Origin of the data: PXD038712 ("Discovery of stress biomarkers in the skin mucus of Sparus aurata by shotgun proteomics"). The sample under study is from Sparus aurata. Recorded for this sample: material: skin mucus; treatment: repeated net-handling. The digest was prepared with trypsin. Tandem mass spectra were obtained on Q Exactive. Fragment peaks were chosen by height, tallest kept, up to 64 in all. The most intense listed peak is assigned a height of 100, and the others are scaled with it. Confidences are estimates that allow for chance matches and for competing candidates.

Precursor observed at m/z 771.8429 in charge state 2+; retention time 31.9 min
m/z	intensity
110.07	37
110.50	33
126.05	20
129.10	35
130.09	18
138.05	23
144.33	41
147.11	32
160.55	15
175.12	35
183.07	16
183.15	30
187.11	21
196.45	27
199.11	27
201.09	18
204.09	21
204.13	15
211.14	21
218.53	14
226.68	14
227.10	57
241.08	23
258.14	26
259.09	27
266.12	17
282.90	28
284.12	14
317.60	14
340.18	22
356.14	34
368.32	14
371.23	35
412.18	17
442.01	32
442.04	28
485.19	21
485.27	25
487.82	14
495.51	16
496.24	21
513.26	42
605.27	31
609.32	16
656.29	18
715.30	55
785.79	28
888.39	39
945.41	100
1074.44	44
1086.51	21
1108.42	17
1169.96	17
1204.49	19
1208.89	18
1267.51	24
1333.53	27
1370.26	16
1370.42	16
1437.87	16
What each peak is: y(1) at 147.11, y(5) at 605.27, y(8) at 888.39, y(9) at 945.41, y(10) at 1074.44, y(13)^2+ at 715.30, b(2) at 211.14, b(3) at 340.18, b(12) at 1267.51, y(1)-H2O at 129.10, y(1)-NH3 at 130.09, y(2)-H2O at 258.14, a(2) at 183.15, internal EGP at 284.12, internal PEE at 356.14, internal PEEE at 485.19
First choice: LPEEEGPGEAEEEK - near certain
Share of listed intensity explained: 35%
Bond coverage: 9 of 13
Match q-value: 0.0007
Protein's organism: Sparus aurata
Stretches of unproven order: P7-E9, A10-E12